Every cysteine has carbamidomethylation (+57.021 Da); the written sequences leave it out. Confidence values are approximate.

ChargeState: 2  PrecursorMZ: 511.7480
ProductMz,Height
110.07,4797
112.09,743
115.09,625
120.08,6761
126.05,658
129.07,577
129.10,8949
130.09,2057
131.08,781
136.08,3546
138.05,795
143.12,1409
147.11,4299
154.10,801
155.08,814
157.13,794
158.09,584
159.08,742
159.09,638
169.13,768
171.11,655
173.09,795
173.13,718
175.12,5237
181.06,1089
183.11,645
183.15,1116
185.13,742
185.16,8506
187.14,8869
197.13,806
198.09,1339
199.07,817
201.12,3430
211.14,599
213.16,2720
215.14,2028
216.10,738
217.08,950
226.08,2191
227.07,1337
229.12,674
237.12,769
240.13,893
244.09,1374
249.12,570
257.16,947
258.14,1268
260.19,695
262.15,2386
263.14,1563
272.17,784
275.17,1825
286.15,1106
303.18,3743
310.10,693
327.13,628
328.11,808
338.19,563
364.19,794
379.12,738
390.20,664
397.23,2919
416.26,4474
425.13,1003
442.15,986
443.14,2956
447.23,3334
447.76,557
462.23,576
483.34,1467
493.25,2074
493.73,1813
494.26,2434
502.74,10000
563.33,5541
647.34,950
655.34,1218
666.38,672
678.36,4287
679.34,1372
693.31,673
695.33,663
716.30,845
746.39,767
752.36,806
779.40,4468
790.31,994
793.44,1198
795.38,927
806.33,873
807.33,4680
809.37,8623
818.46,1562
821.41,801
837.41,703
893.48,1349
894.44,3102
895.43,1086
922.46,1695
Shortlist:
1) QDTDFIQR (99%)
Chemical formula: C43H67N13O16
Precursor error: -1.4 ppm
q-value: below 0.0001
Protein: Complex I intermediate-associated protein 30, mitochondrial (Ndufaf1, G3H103)
Taxon: Cricetulus griseus
Fragment ions:
ion	m/z
precursor-H2O++	502.74
imm. F	120.08
y4	563.33
y1	175.12
y3	416.26
y6	779.40
y5	678.36
y2	303.18
y7	894.44
b4-NH3	443.14
b2-H2O	226.08
b2	244.09
b2-NH3	227.07
y2-NH3	286.15
b4-H2O	442.15
b3-NH3	328.11
imm. R-NH3	112.09
a2	216.10
b3-H2O	327.13
y1-NH3	158.09
Looks chimeric with: VLGGSFADQK/2 at m/z 511.27, with y1 147.11, b2 213.16, y2 275.17, y3 390.20, y7 752.36, y8 809.37, y9 922.46

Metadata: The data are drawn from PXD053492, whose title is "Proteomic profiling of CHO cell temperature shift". This one is from Cricetulus griseus. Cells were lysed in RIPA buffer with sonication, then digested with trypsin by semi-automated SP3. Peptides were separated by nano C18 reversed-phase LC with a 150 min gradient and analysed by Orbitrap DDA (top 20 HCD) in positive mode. Conditions of this sample: strain: CHO-K1 (monoclonal antibody producing); material: cells; medium: SFM-II; treatment: temperature shift to 31 °C. Cleavage enzyme: trypsin. Recorded with HCD fragmentation (instrument: Orbitrap Eclipse).